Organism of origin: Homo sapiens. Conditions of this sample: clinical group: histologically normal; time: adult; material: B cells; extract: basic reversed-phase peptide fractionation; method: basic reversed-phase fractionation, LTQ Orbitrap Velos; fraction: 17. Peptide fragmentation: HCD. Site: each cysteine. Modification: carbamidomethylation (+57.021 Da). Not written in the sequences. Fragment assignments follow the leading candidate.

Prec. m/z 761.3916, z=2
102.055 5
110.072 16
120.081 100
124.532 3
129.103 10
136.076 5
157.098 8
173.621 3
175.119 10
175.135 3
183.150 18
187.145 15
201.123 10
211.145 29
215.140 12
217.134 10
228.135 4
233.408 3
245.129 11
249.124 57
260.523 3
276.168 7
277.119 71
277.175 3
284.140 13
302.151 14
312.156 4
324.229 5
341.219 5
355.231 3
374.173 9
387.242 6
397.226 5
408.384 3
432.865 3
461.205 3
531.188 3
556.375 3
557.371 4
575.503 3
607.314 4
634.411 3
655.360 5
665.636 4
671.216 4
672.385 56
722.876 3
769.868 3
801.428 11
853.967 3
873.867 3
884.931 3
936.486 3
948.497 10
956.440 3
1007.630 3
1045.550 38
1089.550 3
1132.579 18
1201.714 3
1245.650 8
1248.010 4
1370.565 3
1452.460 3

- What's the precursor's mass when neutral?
  1520.769 Da, i.e. (m/z − 1.00728) × 2.

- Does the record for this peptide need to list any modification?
  None to report.

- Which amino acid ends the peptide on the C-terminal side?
  Arginine, i.e. R.

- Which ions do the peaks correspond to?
  imm. E: 102.055
imm. F: 120.081
y1: 175.119
internal-IT-CO: 187.145
internal-IS: 201.123
internal-IT: 215.140
internal-PF-CO: 217.134
internal-PF: 245.129
a2: 249.124
y2: 276.168
b2: 277.119
internal-PW: 284.140
internal-PFE: 374.173
internal-PWI: 397.226
internal-SPFE: 461.205
y5-NH3: 655.360
y5: 672.385
y6: 801.428
y7: 948.497
y8: 1045.550
y9: 1132.579

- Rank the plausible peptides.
  FEISPFEPWITR
Match confidence: firm, 99%